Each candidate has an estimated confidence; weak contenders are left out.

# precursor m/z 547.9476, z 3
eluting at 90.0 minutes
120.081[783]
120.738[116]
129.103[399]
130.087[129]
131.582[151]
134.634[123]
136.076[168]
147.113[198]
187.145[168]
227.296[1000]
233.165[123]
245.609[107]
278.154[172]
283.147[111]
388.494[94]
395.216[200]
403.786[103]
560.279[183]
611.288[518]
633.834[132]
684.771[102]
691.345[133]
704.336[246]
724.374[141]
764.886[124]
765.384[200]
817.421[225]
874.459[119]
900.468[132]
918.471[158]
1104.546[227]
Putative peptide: IFDRDGLTLGEFMK (prob. 99%)
Mods: none | Formula: C74H116N18O22S | Calculated monoisotopic mass: 1640.8232 Da | Error: -1.4 ppm | Intensity explained: 56% | Backbone bonds with an ion: 9 of 13 | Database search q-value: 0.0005 | Neutral mass: 1640.821 Da
Matched peaks: imm(F) (120.081), y_5 (611.288), y_1-H2O (129.103), b_6 (704.336), b_7 (817.421), y_13^2 iso1 (765.384), y_1 (147.113), y_2 (278.154), b_8 (918.471), y_6 (724.374), y_12^2 (691.345), y_11^2 (633.834), b_8-H2O (900.468), y_1-NH3 (130.087), y_13^2 (764.886), a_2 (233.165)

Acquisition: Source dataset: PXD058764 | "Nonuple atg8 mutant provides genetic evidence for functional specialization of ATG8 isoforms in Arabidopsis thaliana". Sample species: Arabidopsis thaliana. Conditions of this sample: strain: Col-0; material: seedlings, 7-day-old; extract: streptavidin pull-down of biotinylated proteins, on-bead trypsin digest. Digestion: trypsin. For these measurements the instrument was Orbitrap Exploris 480 and fragmentation was done by HCD.